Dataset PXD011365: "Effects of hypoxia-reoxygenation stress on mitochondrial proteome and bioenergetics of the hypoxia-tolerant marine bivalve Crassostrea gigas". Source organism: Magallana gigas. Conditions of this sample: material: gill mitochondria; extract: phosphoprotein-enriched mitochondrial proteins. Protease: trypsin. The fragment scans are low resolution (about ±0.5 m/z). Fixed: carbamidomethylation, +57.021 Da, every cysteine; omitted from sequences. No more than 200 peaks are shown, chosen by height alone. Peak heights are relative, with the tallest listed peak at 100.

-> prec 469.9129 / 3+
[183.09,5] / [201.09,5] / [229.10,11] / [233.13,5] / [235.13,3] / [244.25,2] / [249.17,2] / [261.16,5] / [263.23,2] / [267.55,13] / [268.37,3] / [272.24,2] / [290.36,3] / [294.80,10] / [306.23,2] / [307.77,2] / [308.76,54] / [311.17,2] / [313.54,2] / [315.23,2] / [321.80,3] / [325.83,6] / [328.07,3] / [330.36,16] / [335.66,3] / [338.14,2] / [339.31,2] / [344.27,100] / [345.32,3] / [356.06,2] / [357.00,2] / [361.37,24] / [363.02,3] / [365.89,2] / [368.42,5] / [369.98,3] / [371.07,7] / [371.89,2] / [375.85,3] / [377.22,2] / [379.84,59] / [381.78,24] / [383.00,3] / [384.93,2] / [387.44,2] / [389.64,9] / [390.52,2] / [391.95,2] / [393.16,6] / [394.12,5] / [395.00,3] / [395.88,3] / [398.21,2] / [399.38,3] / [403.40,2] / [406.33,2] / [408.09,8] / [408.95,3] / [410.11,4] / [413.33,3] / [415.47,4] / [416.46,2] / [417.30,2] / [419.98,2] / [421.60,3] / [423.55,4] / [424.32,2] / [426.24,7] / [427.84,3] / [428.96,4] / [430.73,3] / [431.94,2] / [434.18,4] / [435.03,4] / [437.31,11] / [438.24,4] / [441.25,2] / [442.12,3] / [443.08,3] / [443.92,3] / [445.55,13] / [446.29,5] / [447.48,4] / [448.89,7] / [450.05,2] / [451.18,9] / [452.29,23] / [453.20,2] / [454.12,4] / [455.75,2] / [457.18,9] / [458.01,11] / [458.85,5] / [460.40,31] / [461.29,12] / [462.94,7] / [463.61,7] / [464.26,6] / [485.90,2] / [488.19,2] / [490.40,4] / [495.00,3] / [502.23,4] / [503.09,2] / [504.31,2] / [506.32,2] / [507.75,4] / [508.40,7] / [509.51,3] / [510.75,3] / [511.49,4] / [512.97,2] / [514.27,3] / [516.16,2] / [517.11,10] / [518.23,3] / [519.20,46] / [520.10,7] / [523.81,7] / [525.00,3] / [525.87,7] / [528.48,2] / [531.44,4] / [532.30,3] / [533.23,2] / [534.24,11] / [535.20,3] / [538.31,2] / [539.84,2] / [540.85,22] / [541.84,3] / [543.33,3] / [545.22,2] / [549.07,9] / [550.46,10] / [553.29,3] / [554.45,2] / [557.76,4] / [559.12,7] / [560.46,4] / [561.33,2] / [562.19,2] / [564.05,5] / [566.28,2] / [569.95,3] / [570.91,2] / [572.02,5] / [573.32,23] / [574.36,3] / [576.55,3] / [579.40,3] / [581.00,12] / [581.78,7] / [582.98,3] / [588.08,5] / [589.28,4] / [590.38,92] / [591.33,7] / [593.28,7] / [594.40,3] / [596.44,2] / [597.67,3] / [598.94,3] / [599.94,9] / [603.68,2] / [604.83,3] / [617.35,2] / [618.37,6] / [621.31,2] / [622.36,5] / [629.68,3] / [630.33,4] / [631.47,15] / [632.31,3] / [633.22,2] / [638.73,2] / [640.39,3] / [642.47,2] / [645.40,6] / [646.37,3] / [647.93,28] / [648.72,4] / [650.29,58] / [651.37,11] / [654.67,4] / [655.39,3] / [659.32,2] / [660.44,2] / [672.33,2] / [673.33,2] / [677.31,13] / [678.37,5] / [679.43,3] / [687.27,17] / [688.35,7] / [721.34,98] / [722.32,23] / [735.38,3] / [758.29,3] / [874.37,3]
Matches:
1. KFENPAAGEAFVK | confident
Calculated mass: 1406.7194 Da
Precursor mass error: -1.8 ppm
Explained intensity: 38%
Bond coverage: 6 of 12
Measured neutral mass: 1406.717 Da
Residues whose order the peaks leave open: K1-N4, E9-A10, F11-K13
Fragment matches: 229.10 (y2-NH3+); 308.76 (b5++); 344.27 (b6++); 361.37 (y7++); 379.84 (b7++); 393.16 (y3+); 408.09 (b8++); 445.55 (y9++); 519.20 (b4+); 520.10 (b4+ isotope); 593.28 (y5+); 594.40 (y5+ isotope); 631.47 (b12++ or y12-H2O++); 650.29 (y6+); 651.37 (y6+ isotope); 687.27 (b6+); 688.35 (b6+ isotope); 721.34 (y7+); 722.32 (y7+ isotope); 758.29 (b7+)